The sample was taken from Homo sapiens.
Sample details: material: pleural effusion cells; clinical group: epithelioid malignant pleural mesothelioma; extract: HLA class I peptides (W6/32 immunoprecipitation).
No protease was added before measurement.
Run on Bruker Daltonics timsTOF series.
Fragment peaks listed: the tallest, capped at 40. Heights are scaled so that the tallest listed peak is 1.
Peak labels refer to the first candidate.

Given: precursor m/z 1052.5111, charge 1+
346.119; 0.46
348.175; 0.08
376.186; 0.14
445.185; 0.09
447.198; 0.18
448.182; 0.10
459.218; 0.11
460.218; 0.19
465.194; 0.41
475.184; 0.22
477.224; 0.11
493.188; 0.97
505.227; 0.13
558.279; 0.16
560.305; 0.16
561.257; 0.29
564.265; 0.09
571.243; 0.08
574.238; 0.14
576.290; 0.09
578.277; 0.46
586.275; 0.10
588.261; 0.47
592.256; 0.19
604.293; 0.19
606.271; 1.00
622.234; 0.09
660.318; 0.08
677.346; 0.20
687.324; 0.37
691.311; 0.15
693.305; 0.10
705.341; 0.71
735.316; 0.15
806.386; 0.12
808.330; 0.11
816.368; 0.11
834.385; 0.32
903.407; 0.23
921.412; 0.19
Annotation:
y3 348.175
b3 346.119
b4 493.188
b5 606.271
b6 705.341
b7 834.385
b8 921.412
b4-H2O 475.184
b5-H2O 588.261
b6-H2O 687.324
b7-H2O 816.368
b8-H2O 903.407
a4 465.194
a5 578.277
a6 677.346
a7 806.386
internal DFI 376.186
internal EDFI 505.227
What it could be:
* TEDFIVESL - 0.98
Mods: none | Intensity explained: 69% | Cleavages seen: 6 of 8 | From protein: Translocon-associated protein subunit alpha (SSR1, P43307) | Organism: Homo sapiens | Observed mass: 1051.504 Da | Residues whose order the peaks leave open: T1-D3